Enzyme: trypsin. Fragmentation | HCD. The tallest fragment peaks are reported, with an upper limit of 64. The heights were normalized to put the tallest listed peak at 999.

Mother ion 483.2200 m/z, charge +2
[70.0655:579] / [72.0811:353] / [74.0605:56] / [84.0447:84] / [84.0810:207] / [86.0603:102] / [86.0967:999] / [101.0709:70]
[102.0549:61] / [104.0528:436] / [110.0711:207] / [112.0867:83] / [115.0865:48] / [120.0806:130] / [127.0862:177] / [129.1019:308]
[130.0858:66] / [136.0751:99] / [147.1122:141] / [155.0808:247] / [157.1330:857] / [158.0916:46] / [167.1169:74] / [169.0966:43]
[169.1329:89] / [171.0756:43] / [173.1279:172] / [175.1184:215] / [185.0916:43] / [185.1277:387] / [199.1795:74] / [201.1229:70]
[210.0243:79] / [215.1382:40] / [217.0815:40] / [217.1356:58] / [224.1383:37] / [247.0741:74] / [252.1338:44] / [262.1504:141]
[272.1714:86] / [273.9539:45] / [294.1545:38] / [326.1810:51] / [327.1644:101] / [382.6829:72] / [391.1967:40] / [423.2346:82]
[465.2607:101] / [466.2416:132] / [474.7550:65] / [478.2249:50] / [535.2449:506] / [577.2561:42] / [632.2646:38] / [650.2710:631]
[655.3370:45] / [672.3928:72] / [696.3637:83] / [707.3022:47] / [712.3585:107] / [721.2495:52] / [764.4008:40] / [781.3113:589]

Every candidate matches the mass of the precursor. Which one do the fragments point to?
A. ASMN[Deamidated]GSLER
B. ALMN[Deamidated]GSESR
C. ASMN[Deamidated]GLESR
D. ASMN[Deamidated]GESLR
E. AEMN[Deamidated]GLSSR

Answer: B
Matched ions (b and y): 1 for A, 8 for B, 3 for C, 1 for D and 2 for E.

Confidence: confident
Annotated peaks: 84.0447 immonium E-H2O; 86.0967 immonium L/I; 102.0549 immonium E; 104.0528 immonium M; 112.0867 immonium R-NH3; 157.1330 a2; 158.0916 y1-NH3; 167.1169 b2-H2O; 175.1184 y1; 185.1277 b2; 217.0815 int SE; 247.0741 int MN[Deamidated]; 262.1504 y2; 391.1967 y3; 478.2249 y4; 535.2449 y5; 632.2646 y6-H2O; 650.2710 y6; 781.3113 y7